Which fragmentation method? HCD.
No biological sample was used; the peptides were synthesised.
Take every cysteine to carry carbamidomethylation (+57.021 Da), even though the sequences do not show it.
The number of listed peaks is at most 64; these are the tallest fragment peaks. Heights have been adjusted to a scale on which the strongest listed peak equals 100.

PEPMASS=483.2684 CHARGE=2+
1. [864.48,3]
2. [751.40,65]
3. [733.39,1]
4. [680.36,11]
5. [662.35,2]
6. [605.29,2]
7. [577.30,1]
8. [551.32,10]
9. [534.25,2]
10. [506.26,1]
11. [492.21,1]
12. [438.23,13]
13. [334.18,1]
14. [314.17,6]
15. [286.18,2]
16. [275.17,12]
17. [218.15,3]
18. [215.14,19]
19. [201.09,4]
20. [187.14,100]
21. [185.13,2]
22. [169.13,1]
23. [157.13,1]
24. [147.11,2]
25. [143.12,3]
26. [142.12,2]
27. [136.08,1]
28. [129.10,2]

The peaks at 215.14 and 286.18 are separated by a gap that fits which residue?
The two peaks differ by 71.04; this matches alanine (A), residue mass 71.04.

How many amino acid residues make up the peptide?
Its length is 9 residues.

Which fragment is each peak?
147.11 y1
218.15 y2
275.17 y3
438.23 y4
551.32 y5
680.36 y6
751.40 y7
864.48 y8
215.14 b2
286.18 b3
129.10 y1-H2O
662.35 y6-H2O
733.39 y7-H2O
187.14 a2
157.13 int LA-CO
185.13 int LA
201.09 int AE
314.17 int LAE
334.18 int LYG
136.08 imm. Y

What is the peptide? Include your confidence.
TLAELYGAK [very high]

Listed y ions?
y1, y2, y3, y4, y5, y6, y7 and y8.

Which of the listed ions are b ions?
b2 and b3.

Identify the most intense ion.
It is a2 at m/z 187.14: the first 2 residues (TL), charge 1+, minus CO.

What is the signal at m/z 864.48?
It is y8 at m/z 864.48: the last 8 residues (LAELYGAK), charge 1+.